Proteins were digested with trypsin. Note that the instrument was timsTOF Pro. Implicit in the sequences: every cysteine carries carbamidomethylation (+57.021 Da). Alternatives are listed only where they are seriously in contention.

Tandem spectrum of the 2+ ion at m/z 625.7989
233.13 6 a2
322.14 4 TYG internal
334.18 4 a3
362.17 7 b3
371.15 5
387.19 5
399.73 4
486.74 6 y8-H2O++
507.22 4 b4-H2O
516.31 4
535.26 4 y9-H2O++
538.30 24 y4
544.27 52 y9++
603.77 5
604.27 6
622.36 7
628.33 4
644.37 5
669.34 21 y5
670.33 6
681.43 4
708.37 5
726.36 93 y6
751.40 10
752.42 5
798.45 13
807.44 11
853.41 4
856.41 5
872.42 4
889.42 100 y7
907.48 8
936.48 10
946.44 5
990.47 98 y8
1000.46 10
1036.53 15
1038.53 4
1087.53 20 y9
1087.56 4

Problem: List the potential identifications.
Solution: YPTYGMSLYR
Probability correct: 0.99

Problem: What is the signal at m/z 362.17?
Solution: The peak at m/z 362.17 is the ion b3, which here means the first 3 residues (YPT), charge 1+.

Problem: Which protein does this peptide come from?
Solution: Pyruvate dehydrogenase phosphatase regulatory subunit, mitochondrial (XAT740_LOCUS22543, A0A814UVU0, Adineta ricciae), residues 530 to 539 (other genes whose proteins hold it: 14).

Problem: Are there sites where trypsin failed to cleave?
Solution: Zero.

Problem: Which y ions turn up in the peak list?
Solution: y4, y5, y6, y7, y8 and y9.